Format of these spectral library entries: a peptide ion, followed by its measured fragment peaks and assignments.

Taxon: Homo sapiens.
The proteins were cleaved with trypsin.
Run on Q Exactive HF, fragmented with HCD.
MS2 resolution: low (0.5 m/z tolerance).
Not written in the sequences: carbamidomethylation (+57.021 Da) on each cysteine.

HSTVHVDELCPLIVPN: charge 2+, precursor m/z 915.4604
230.20|1000 y2
544.28|562 b5-H2O
453.18|377 b8^2
1036.59|375 y9-H2O
1178.53|364 b10
888.54|312
589.78|300 b10^2
575.92|258
183.10|255
1018.52|249 b9
1224.58|242
1087.60|240
294.20|240
195.16|233
509.56|220
432.15|204
787.48|201
1037.63|198 y9-H2O M+1
1223.55|186
211.20|184
905.32|181 b8
243.15|170
213.11|165 y2-NH3
562.30|159 b5
1225.51|156
388.66|155
175.08|153
776.41|151 b7
638.33|146 b11^2
661.36|138 b6
495.72|136
1222.50|135
1150.53|135 a10
371.25|132
431.19|130
133.11|129 y1
639.34|128
535.26|127
1000.43|123 b9-H2O
1388.55|121 b12
800.80|120
329.16|120 y3
244.22|115
295.08|114
172.12|113
580.79|111
324.27|109
425.23|105 b4
686.42|104
407.23|104 b4-H2O
887.44|99 b8-H2O
314.17|97
298.16|91 a3
592.95|91
433.20|90
534.32|89 a5
1360.61|88
748.38|86 a7
643.34|82 b6-H2O
441.16|82
136.14|82
197.12|81 a2
196.10|81
286.28|80
P(correct): 99%